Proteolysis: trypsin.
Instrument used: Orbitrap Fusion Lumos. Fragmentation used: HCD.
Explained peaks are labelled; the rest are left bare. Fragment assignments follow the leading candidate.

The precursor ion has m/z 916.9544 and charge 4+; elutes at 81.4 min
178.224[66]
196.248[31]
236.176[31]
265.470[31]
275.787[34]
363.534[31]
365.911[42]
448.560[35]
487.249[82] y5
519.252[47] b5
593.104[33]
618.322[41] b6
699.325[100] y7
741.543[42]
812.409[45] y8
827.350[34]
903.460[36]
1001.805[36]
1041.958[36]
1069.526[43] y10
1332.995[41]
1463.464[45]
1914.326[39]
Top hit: AGQYVVPNAESGAEALAAVNMPENLVAWLPDPDGAK
Posterior probability: 60%
Also possible: none close
Precursor neutral mass: 3663.788 Da